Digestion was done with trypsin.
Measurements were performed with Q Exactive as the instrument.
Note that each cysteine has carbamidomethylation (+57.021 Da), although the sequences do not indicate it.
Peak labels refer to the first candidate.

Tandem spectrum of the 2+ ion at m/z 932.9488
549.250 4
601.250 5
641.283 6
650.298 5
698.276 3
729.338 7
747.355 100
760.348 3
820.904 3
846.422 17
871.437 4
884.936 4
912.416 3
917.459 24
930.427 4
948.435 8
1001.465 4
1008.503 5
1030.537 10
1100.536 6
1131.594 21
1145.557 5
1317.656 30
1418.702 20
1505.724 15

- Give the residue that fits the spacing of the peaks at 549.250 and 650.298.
  The gap is 101.048, which matches threonine (T), residue mass 101.048.

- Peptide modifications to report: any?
  No, none.

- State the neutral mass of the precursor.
  The calculation (m/z − 1.00728) × 2 returns 1863.883 Da.

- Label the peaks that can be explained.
  549.250: y5
650.298: y6
747.355: y7
846.422: y8
917.459: y9
1030.537: y10
1131.594: y11
1317.656: y13
1418.702: y14
1505.724: y15
948.435: b11
729.338: y7-18
930.427: b11-18
1001.465: b12-18
1100.536: b13-18
601.250: int(PTEASD)

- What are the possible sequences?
  GSGASSTGETLAVPTEASDK
Posterior probability: 99%

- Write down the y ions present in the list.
  y5, y6, y7, y8, y9, y10, y11, y13, y14 and y15.

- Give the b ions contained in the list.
  b11.